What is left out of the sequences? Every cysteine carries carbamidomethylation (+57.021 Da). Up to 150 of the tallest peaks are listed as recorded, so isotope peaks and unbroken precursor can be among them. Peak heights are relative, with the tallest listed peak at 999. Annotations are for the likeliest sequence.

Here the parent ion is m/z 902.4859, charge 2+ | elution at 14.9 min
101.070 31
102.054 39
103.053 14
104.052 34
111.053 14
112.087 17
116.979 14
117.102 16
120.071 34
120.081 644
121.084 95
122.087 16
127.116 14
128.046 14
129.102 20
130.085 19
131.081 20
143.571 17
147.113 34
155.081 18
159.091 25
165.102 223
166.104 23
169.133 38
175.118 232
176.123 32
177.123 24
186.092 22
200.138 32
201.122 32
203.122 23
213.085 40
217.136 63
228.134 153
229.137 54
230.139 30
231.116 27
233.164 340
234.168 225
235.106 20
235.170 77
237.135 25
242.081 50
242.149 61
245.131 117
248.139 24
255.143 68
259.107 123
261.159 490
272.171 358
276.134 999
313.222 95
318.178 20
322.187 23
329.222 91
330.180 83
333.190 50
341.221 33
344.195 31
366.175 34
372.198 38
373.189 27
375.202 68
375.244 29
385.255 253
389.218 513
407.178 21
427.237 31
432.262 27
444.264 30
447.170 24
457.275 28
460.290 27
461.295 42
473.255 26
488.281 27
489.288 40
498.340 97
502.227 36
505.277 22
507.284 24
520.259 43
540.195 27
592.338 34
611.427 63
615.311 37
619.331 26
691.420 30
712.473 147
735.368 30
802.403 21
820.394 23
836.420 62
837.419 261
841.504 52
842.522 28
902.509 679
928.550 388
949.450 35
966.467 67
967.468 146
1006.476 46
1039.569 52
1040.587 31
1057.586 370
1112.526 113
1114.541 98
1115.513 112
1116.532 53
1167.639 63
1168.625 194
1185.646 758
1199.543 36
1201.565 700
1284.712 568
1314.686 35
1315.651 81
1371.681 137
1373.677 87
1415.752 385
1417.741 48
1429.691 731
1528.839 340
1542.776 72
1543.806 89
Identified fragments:
- y(1), 175.118
- y(2), 272.171
- y(3), 385.255
- y(4), 498.340
- y(5), 611.427
- y(6), 712.473
- y(7), 841.504
- y(8), 928.550
- y(9), 1057.586
- y(10), 1185.646
- y(11), 1284.712
- y(12), 1415.752
- y(13), 1528.839
- b(2), 276.134
- b(3), 389.218
- b(4), 520.259
- b(5), 619.331
- y(2)-NH3, 255.143
- y(9)-H2O, 1039.569
- y(10)-H2O, 1167.639
- y(10)-NH3, 1168.625
- b(2)-NH3, 259.107
- a(2), 248.139
- int(VQ-CO), 200.138
- int(MV-CO), 203.122
- int(LM-CO), 217.136
- int(VQ), 228.134
- int(MV), 231.116
- int(QL), 242.149
- int(LM), 245.131
- int(QLM), 373.189
- int(ESET), 447.170
- imm Q, 101.070
- imm E, 102.054
- imm M, 104.052
- imm R-NH3, 112.087
- imm F, 120.081
- imm F isotope, 121.084
- imm F 2nd isotope, 122.087
- y(1) isotope, 176.123
- int(VQ) isotope, 229.137
Possible identities:
1) FQLMVQESETLIIPR (almost certain, 99%)
Modified residues: none | Molecular formula: C81H134N20O24S | Calculated mass: 1802.9601 Da | Precursor mass error: -1.6 ppm | Share of listed intensity explained: 53% | Cleavages seen: 13 of 14 | Measured neutral mass: 1802.957 Da | Residues whose order the peaks leave open: F1-Q2

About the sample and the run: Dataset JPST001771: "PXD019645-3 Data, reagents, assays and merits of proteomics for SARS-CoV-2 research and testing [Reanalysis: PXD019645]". Sample conditions: material: cells. Cleaved with trypsin. Data were collected on Orbitrap Fusion Lumos.